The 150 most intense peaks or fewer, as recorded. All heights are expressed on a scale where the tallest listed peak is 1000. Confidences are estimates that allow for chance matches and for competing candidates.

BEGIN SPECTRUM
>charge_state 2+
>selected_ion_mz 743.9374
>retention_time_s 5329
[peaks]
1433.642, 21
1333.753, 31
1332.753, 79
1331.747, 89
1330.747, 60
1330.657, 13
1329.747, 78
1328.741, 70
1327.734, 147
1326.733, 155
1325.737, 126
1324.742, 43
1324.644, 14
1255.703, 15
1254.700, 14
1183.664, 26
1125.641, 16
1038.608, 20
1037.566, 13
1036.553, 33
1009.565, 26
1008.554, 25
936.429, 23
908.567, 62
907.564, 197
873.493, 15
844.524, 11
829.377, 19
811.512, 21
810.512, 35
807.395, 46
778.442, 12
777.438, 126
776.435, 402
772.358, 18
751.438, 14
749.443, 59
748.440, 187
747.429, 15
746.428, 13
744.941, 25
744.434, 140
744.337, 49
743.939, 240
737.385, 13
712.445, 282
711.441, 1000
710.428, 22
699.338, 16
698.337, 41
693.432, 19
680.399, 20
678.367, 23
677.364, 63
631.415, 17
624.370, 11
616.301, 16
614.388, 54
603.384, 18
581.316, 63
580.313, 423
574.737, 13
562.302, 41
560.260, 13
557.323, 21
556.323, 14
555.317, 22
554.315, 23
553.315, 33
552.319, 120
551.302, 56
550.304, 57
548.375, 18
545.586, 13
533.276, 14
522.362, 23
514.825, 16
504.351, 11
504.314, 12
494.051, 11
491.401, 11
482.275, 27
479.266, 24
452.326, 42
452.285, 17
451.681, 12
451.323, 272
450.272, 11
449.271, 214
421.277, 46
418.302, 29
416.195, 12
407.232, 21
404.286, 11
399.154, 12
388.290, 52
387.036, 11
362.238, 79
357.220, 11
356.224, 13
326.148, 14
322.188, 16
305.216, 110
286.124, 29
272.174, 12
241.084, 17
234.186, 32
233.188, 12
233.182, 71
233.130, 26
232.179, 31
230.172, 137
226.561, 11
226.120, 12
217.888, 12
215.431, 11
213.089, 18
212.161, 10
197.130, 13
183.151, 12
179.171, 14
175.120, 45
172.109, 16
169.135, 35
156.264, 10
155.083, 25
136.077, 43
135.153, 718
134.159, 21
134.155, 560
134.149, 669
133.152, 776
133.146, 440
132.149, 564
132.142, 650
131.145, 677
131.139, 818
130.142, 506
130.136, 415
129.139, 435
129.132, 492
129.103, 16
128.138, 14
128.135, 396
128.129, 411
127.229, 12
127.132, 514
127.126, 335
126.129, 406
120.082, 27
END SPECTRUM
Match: [TMTpro]-GSMPVPYK[TMTpro] - high, 99%
Mods: a TMTpro tag on the N-terminus and a TMTpro tag on K8; Mass error: +6.2 ppm; Residues the ladder does not order: none
Interpreted peaks:
y(1) +K[TMTpro]: 451.323
y(2) +Y: 614.388
y(3) +P: 711.441
y(4) +V: 810.512
y(5) +P: 907.564
y(6) +M: 1038.608
y(7) +S: 1125.641
b(1) +[TMTpro]-G: 362.238
b(2) +S: 449.271
b(3) +M: 580.313
b(4) +P: 677.364
b(5) +V: 776.435
b(6) +P: 873.493
b(7) +Y: 1036.553
y(3)-18: 693.432
b(3)-18: 562.302
a(2): 421.277
a(3): 552.319
a(5): 748.440
a(7): 1008.554
precursor^2: 743.939
int(PV-28): 169.135
int(PV): 197.130
Imm-Y: 136.077
whole tag: 305.216
tag reporter: 126.129
tag reporter: 127.126
tag reporter: 127.132
tag reporter: 128.129
tag reporter: 128.135
tag reporter: 128.138
tag reporter: 129.132
tag reporter: 129.139
tag reporter: 130.136
tag reporter: 130.142
tag reporter: 131.139
tag reporter: 131.145
tag reporter: 132.142
tag reporter: 132.149
tag reporter: 133.146
tag reporter: 133.152
tag reporter: 134.149
tag reporter: 134.155
tag reporter: 134.159
tag reporter: 135.153
b(2) M+1: 450.272
y(1) M+1: 452.326
b(3) M+1: 581.316
b(4) M+1: 678.367
y(3) M+1: 712.445
precursor^2 M+1: 744.434
precursor^2 M+2: 744.941
a(5) M+1: 749.443
b(5) M+1: 777.438
b(5) M+2: 778.442
y(4) M+1: 811.512
y(5) M+1: 908.567
a(7) M+1: 1009.565

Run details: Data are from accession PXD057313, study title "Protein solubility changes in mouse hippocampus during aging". Sample organism: Mus musculus. Recorded for this sample: run type: fraction series; material: hippocampus; fraction: 7. Protease: trypsin. MS2 spectra: HCD, acquired on Orbitrap Exploris 480.